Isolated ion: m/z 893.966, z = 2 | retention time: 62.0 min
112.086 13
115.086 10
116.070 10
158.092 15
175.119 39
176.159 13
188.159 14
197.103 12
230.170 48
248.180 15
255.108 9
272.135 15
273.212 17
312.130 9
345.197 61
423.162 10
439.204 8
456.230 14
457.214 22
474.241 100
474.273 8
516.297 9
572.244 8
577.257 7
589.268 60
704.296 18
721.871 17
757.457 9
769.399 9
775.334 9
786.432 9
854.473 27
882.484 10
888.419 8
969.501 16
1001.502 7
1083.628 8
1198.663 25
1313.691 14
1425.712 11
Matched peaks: imm. R-NH3 = 112.086 | y1-NH3 = 158.092 | y1 = 175.119 | intact tag = 230.170 | y2-NH3 = 272.135 | b1 = 345.197 | y4-H2O = 456.230 | y4-NH3 = 457.214 | y4 = 474.241 | y5-NH3 = 572.244 | y5 = 589.268 | y6 = 704.296 | y13++ = 721.871 | b5-NH3 = 769.399 | y7 = 775.334 | b5 = 786.432 | b6-NH3 = 882.484 | y8 = 888.419 | y9 = 1001.502 | b8 = 1083.628 | b9 = 1198.663 | b10 = 1313.691 | y13-NH3 = 1425.712
Possible sequences:
  [TMT6plex]-N[Deamidated]GRVEIIAN[Deamidated]DQGNR, 99%
Formula: C70[13C]4H124N23[15N]O27
Calculated monoisotopic mass: 1785.9172 Da
Explained intensity: 72%
Cleavages seen: 8 of 13
From protein: Endoplasmic reticulum chaperone BiP (HSPA5, P11021)
Position in protein: 47-60
Taxon: Homo sapiens
Order taken from the database: G2-E5, Q11-N13

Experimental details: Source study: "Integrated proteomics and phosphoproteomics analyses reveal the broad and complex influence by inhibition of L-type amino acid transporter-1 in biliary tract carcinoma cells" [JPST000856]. The sample derives from Homo sapiens. Sample conditions: strain: KKU-213; material: biliary tract cancer cells; extract: whole proteome. Proteolysis: trypsin. What were the spectra measured on? Q Exactive.